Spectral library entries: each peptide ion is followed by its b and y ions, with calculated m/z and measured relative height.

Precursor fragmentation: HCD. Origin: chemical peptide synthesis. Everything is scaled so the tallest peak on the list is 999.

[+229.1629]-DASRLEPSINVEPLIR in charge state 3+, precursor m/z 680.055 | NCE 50
175.119 | 999 <y1+>
288.203 | 120 <y2+>
330.187 | 280 <b4++>
345.197 | 460 <b1+>
401.287 | 50 <y3+>
416.234 | 330 <b2+>
451.251 | 250 <b6++>
498.340 | 689 <y4+>
499.777 | 60 <b7++>
503.266 | 260 <b3+>
543.293 | 360 <b8++>
599.835 | 140 <b9++>
627.382 | 80 <y5+>
656.857 | 569 <b10++>
659.367 | 50 <b4+>
706.391 | 40 <b11++>
726.451 | 80 <y6+>
840.494 | 110 <y7+>
901.494 | 70 <b6+>
953.578 | 50 <y8+>
1040.610 | 130 <y9+>
1085.579 | 50 <b8+>
1137.663 | 140 <y10+>
1312.706 | 60 <b10+>

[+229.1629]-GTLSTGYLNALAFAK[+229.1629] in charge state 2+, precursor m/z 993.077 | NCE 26
287.192 | 110 <b1+>
376.276 | 999 <y1+>
388.239 | 270 <b2+>
447.313 | 759 <y2+>
501.323 | 529 <b3+>
588.355 | 400 <b4+>
594.381 | 729 <y3+>
665.418 | 639 <y4+>
689.403 | 390 <b5+>
746.425 | 190 <b6+>
778.502 | 310 <y5+>
849.540 | 240 <y6+>
909.488 | 400 <b7+>
963.582 | 340 <y7+>
1022.572 | 300 <b8+>
1076.667 | 210 <y8+>
1136.615 | 100 <b9+>
1207.652 | 120 <b10+>
1239.730 | 40 <y9+>
1296.751 | 140 <y10+>
1320.736 | 190 <b11+>
1391.773 | 120 <b12+>
1484.831 | 90 <y12+>
1609.879 | 40 <b14+>

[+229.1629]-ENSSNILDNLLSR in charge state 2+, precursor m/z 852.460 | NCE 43
175.119 | 500 <y1+>
262.151 | 160 <y2+>
359.213 | 390 <b1+>
375.235 | 100 <y3+>
473.256 | 190 <b2+>
488.319 | 90 <y4+>
560.288 | 160 <b3+>
602.362 | 999 <y5+>
647.320 | 170 <b4+>
717.389 | 80 <y6+>
761.363 | 689 <b5+>
830.473 | 80 <y7+>
874.447 | 270 <b6+>
943.557 | 40 <y8+>
987.531 | 60 <b7+>
1057.600 | 30 <y9+>
1102.558 | 180 <b8+>
1144.632 | 40 <y10+>
1216.601 | 90 <b9+>
1231.664 | 40 <y11+>
1329.685 | 20 <b10+>
1345.707 | 60 <y12+>
1529.801 | 30 <b12+>

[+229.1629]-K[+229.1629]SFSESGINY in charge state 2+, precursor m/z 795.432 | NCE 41
182.081 | 130 <y1+>
296.124 | 100 <y2+>
519.305 | 929 <b5++>
562.821 | 849 <b6++>
587.428 | 420 <b1+>
591.332 | 999 <b7++>
647.874 | 60 <b8++>
674.460 | 170 <b2+>
704.895 | 50 <b9++>
821.529 | 130 <b3+>
908.561 | 130 <b4+>
1037.603 | 250 <b5+>
1124.635 | 220 <b6+>
1181.657 | 330 <b7+>

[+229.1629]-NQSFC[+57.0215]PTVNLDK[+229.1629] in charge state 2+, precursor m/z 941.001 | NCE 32
344.213 | 250 <b1+>
376.276 | 999 <y1+>
472.272 | 260 <b2+>
491.303 | 180 <y2+>
508.303 | 10 <y7++>
559.304 | 250 <b3+>
604.387 | 120 <y3+>
706.372 | 250 <b4+>
718.430 | 300 <y4+>
817.498 | 90 <y5+>
866.403 | 470 <b5+>
918.546 | 70 <y6+>
1015.599 | 480 <y7+>
1064.503 | 100 <b7+>
1163.572 | 130 <b8+>
1175.629 | 170 <y8+>
1277.615 | 80 <b9+>
1322.698 | 90 <y9+>
1390.699 | 50 <b10+>
1409.730 | 110 <y10+>
1505.726 | 240 <b11+>
1537.788 | 40 <y11+>

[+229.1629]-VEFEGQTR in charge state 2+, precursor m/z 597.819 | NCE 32
175.119 | 509 <y1+>
276.167 | 120 <y2+>
329.239 | 480 <b1+>
458.281 | 649 <b2+>
461.247 | 719 <y4+>
590.289 | 160 <y5+>
605.350 | 440 <b3+>
734.392 | 999 <b4+>
737.358 | 509 <y6+>
791.414 | 420 <b5+>
866.400 | 879 <y7+>
919.472 | 699 <b6+>
1020.520 | 410 <b7+>

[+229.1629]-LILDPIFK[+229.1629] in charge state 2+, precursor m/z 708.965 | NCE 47
343.254 | 999 <b1+>
376.276 | 300 <y1+>
456.338 | 450 <b2+>
523.344 | 380 <y2+>
569.422 | 130 <b3+>
636.428 | 60 <y3+>
684.449 | 360 <b4+>
733.481 | 390 <y4+>
781.502 | 20 <b5+>
848.508 | 20 <y5+>
894.586 | 10 <b6+>
961.592 | 10 <y6+>